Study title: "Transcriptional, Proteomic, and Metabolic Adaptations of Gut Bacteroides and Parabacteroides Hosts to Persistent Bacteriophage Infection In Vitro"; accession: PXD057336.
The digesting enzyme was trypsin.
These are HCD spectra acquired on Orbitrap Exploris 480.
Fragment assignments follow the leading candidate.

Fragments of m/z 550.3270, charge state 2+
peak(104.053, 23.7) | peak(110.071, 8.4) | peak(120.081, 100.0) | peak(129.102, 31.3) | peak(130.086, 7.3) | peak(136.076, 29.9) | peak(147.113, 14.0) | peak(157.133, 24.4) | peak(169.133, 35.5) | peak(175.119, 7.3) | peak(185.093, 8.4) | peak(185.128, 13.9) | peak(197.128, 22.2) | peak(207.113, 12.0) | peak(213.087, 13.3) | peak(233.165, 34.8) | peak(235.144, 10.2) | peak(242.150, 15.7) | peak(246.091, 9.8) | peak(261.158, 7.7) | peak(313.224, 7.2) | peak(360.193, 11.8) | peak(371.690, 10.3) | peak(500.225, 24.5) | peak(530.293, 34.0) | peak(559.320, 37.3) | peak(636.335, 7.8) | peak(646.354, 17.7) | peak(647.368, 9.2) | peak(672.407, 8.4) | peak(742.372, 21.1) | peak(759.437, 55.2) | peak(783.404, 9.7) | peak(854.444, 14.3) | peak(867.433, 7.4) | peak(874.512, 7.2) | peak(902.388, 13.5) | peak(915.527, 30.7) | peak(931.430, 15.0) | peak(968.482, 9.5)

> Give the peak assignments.
175.119 y(1) +R; 559.320 y(5); 672.407 y(6) +I; 759.437 y(7) +S; 915.527 y(9) +GV; 185.128 b(2) +AL; 242.150 b(3) +G; 157.133 a(2)

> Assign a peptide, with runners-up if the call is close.
* ALGVSIPTVSR [99%]

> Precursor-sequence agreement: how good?
-0.2 ppm, based on a calculated m/z of 550.3271.

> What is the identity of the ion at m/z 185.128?
Peak m/z 185.128 -> b(2): the first 2 residues (AL), charge 1+.

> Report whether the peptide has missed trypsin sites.
No, none.